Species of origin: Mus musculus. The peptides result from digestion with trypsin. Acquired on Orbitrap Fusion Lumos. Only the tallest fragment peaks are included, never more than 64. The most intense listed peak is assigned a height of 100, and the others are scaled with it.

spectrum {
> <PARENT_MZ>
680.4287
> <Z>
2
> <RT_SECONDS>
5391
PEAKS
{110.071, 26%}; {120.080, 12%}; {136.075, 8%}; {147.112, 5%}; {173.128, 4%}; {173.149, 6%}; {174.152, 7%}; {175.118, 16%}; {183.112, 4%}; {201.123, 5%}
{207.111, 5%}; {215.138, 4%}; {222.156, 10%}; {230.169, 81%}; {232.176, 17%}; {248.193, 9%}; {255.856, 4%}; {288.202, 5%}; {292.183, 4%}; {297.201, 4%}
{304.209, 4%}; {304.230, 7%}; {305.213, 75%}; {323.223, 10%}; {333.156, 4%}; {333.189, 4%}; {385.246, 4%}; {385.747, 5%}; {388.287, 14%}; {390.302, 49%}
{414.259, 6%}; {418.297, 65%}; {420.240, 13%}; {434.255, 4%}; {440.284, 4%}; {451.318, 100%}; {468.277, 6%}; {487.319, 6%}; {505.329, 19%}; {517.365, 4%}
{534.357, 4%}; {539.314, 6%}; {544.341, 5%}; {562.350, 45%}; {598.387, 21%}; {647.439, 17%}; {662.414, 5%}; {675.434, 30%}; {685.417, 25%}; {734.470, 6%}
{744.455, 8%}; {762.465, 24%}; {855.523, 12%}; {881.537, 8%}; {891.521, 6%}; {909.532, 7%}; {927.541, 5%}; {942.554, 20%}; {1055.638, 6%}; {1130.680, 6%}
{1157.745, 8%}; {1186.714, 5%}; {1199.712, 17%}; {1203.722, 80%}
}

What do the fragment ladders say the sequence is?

The neutral mass of the precursor (m/z 680.4287, 2+) is 1358.843 Da.

y ions, from the C-terminus, starting at water plus a proton (19.018):
y1 451.318: +432.300 = K(+304.21)
y2 598.387: +147.069 = F
y3 685.417: +87.030 = S
y5 855.523: +170.106 = possibly A + V, or G + L/I (order not shown)
y6 942.554: +87.031 = S
Difference between MH+ and the last y ion: 417.30 = L/I with the terminal +304.21

We read the b series from the N-terminus, starting from a proton (1.007):
b1 418.297: +417.290 = L/I with the terminal +304.21
b2 505.329: +87.032 = S
b3 562.350: +57.021 = G
b4 675.434: +113.084 = L/I
b5 762.465: +87.031 = S
b6 909.532: +147.067 = F
The last b ion falls 432.31 short of MH+ minus water, which corresponds to K(+304.21)

Answer: the peptide is [TMTpro]-LSGLSFK[TMTpro], with calculated mass 1358.842 Da. These steps cannot tell L from I.

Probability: 99%
Matched peaks: 120.080: immonium F, 173.128: internal LS-CO, 183.112: internal LS-H2O, 201.123: internal LS, 305.213: tag ion, 390.302: a1, 418.297: b1, 451.318: y1, 487.319: b2-H2O, 505.329: b2, 534.357: a3, 544.341: b3-H2O, 562.350: b3, 598.387: y2, 647.439: a4, 675.434: b4, 685.417: y3, 734.470: a5, 744.455: b5-H2O, 762.465: b5, 855.523: y5, 881.537: a6, 891.521: b6-H2O, 909.532: b6, 942.554: y6